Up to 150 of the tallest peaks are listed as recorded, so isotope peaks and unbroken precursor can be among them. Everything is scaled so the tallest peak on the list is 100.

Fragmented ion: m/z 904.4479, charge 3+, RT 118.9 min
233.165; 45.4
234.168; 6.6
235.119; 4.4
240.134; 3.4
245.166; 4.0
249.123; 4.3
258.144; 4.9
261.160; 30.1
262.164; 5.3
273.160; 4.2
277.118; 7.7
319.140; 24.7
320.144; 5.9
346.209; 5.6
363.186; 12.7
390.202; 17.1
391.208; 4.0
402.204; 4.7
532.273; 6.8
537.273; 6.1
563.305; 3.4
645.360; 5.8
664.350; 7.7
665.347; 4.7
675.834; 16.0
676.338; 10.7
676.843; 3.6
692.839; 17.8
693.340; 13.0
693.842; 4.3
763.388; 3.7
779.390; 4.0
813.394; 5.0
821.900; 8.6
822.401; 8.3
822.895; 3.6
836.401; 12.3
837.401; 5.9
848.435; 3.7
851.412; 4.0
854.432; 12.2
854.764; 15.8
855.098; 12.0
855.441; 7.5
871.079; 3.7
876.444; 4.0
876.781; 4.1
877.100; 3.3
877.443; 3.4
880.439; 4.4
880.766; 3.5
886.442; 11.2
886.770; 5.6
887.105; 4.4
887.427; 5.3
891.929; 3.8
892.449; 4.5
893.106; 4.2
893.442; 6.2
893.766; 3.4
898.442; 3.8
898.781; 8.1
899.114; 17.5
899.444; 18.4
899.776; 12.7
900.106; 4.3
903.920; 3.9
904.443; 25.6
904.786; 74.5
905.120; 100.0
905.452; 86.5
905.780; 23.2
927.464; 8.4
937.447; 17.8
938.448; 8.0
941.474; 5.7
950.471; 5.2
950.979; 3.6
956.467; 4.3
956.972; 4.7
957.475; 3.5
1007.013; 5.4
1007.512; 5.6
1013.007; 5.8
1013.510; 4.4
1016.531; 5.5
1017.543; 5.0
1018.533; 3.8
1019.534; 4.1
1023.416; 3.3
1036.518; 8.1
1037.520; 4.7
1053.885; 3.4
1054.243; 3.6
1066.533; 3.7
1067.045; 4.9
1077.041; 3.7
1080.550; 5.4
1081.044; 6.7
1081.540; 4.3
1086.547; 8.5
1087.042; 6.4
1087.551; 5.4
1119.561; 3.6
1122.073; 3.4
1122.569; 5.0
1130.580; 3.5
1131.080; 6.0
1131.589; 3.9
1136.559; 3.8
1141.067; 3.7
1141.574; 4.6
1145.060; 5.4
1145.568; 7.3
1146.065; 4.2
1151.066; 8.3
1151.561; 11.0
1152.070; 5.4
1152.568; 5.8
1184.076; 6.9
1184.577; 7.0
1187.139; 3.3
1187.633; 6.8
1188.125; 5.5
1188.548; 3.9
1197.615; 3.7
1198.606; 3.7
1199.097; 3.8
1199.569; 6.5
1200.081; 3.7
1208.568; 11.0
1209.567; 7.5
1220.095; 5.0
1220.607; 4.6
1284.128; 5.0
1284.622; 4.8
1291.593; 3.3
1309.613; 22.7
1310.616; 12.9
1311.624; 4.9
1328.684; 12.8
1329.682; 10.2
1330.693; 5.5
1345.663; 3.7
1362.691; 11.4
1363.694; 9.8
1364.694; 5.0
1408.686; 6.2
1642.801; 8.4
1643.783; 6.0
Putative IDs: no reliable match

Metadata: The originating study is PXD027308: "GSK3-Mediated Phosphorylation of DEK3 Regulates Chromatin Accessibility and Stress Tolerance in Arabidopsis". Species: Arabidopsis thaliana. The study asks how GSK3 (ASKβ/AtSK31)-mediated phosphorylation of the chromatin protein DEK3 at T313 changes nuclear DEK3 protein complexes in Arabidopsis. GFP immunoprecipitations from cross-linked nuclear extracts of seedlings expressing wild-type DEK3-GFP, phospho-null T313A or phospho-mimic T313D DEK3-GFP were compared with untagged Col-0 controls, in three batches. Recorded for this sample: material: seedling nuclei; time: 10 days old; genotype: DEK3 T313D-GFP (phospho-mimic); treatment: GFP immunoprecipitation; extract: anti-GFP pull-down of cross-linked nuclear extract. The sample was digested using trypsin. These are HCD spectra acquired on Q Exactive.